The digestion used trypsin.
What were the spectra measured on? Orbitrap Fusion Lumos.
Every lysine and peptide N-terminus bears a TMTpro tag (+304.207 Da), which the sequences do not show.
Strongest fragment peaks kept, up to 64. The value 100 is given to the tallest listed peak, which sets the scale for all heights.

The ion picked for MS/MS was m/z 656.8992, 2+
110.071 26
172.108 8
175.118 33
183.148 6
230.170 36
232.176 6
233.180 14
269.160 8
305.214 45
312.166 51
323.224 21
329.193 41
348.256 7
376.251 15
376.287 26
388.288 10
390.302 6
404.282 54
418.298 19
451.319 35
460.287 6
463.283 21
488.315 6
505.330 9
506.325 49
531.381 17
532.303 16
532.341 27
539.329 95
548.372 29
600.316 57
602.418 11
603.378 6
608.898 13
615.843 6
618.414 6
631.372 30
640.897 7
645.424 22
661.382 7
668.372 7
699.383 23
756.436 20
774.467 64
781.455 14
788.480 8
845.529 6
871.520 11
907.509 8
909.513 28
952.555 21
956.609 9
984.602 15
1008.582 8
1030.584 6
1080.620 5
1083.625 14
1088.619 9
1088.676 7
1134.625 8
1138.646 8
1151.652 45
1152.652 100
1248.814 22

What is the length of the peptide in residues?
Residue count: 9.

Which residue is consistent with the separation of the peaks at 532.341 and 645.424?
That is a gap of 113.083, so it matches leucine or isoleucine (L/I) (residue mass 113.084).

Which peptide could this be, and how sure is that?
1) VQLEPIPGR	0.99

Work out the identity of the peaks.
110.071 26 ?
172.108 8 ?
175.118 33 y1
183.148 6 ?
230.170 36 ?
232.176 6 ?
233.180 14 ?
269.160 8 ?
305.214 45 cleaved tag
312.166 51 y3-NH3
323.224 21 ?
329.193 41 y3
348.256 7 ?
376.251 15 ?
376.287 26 a1
388.288 10 ?
390.302 6 ?
404.282 54 b1
418.298 19 ?
451.319 35 ?
460.287 6 ?
463.283 21 ?
488.315 6 ?
505.330 9 ?
506.325 49 ?
531.381 17 ?
532.303 16 ?
532.341 27 b2
539.329 95 y5
548.372 29 ?
600.316 57 ?
602.418 11 ?
603.378 6 ?
608.898 13 ?
615.843 6 ?
618.414 6 ?
631.372 30 ?
640.897 7 ?
645.424 22 b3
661.382 7 ?
668.372 7 y6
699.383 23 ?
756.436 20 ?
774.467 64 b4
781.455 14 y7
788.480 8 ?
845.529 6 ?
871.520 11 b5
907.509 8 ?
909.513 28 y8
952.555 21 ?
956.609 9 a6
984.602 15 b6
1008.582 8 ?
1030.584 6 ?
1080.620 5 ?
1083.625 14 ?
1088.619 9 ?
1088.676 7 ?
1134.625 8 ?
1138.646 8 ?
1151.652 45 ?
1152.652 100 ?
1248.814 22 ?

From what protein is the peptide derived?
Deoxyguanosine kinase, mitochondrial (Dguok, Q9QX60), residues 121 to 129.

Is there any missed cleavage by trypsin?
No site was missed.